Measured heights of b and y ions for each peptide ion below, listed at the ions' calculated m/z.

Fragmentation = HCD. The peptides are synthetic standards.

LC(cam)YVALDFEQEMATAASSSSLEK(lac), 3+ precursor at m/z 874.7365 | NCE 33
110.071 414 y1++
562.278 173 y11++
835.402 50 b7+
880.426 700 y8+
1052.511 906 y10+
1239.571 999 b10+
1368.614 176 b11+
1383.631 318 y13+
1499.655 94 b12+
1511.689 112 y14+
1640.732 52 y15+

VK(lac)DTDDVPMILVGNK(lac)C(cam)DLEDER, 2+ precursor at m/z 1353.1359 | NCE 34
175.119 322 y1+
300.192 588 b2+
304.162 999 y2+
415.219 363 b3+
419.188 140 y3+
516.266 127 b4+
548.231 88 y4+
631.293 89 b5+
661.315 279 y5+
746.320 320 b6+
776.342 145 y6+
845.389 121 b7+
1307.553 140 y10+

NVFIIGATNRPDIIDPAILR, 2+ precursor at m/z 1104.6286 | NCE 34
175.119 131 y1+
214.119 43 b2+
288.203 28 y2+
361.187 107 b3+
474.271 26 b4+
569.377 999 y5+
644.377 14 b6+
910.572 43 y8+
1122.652 22 y10+
1298.685 106 b12+
1639.880 403 b15+

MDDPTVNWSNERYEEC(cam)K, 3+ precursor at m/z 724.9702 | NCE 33
147.113 181 y1+
247.075 306 b2+
307.143 361 y2+
362.102 280 b3+
436.186 105 y3+
565.229 33 y4+
607.759 90 y9++
700.799 227 y10++
728.292 69 y5+
757.820 513 y11++
807.354 388 y12++
857.878 308 y13++
884.393 87 y6+
906.404 999 y14++
963.918 171 y15++
1013.436 107 y7+
1021.431 129 y16++
1046.425 45 b9+
1127.479 131 y8+
1214.511 322 y9+
1400.590 180 y10+
1514.633 288 y11+
1613.701 47 y12+

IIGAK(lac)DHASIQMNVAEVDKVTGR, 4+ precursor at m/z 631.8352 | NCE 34
175.119 202 y1+
227.175 220 b2+
232.140 60 y2+
280.679 68 y5++
284.197 47 b3+
333.188 157 y3+
338.193 40 y6++
387.727 124 y7++
432.257 177 y4+
452.248 107 y8++
487.767 133 y9++
537.301 87 y10++
560.352 353 y5+
594.323 62 y11++
659.843 108 y12++
670.377 34 b6+
675.378 331 y6+
723.872 43 y13++
724.036 46 y19+++
766.722 473 y21+++
774.447 295 y7+
780.414 30 y14++
804.416 69 y22+++
823.930 73 y15++
859.449 88 y16++
903.489 550 y8+
927.978 72 y17++
965.505 99 b9+
974.527 999 y9+
985.492 80 y18++
1073.595 188 y10+
1187.638 193 y11+
1318.678 92 y12+

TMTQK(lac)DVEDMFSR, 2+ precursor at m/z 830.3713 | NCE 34
175.119 220 y1+
233.095 386 b2+
262.151 134 y2+
334.143 98 b3+
409.219 161 y3+
540.260 497 y4+
655.287 400 y5+
662.318 45 b5+
784.329 501 y6+
883.398 551 y7+
998.425 999 y8+
1198.541 841 y9+
1326.599 193 y10+
1427.647 370 y11+

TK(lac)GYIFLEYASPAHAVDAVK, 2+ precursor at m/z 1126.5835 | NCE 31
147.113 426 y1+
246.181 191 y2+
302.171 891 b2+
317.218 402 y3+
359.193 730 b3+
432.245 411 y4+
522.256 999 b4+
531.314 201 y5+
602.351 532 y6+
629.821 37 b10++
635.340 332 b5+
735.883 41 y14++
739.410 135 y7+
757.382 32 b13++
782.408 251 b6+
809.417 70 y15++
895.492 185 b7+
907.500 835 y9+
947.491 40 y17++
976.002 364 y18++
994.532 587 y10+
1024.535 289 b8+
1065.569 488 y11+
1228.632 885 y12+
1345.667 94 b11+
1357.675 391 y13+
1470.759 261 y14+
1617.827 256 y15+
1721.853 30 b15+
1730.911 87 y16+
1935.949 22 b17+

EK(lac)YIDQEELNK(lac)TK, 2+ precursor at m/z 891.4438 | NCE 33
147.113 77 y1+
248.160 185 y2+
330.166 987 b2+
448.277 354 y3+
493.229 517 b3+
562.320 468 y4+
606.313 34 b4+
675.404 338 y5+
721.340 13 b5+
804.446 288 y6+
849.399 23 b6+
933.489 345 y7+
1061.547 271 y8+
1176.574 999 y9+
1289.658 452 y10+
1452.722 470 y11+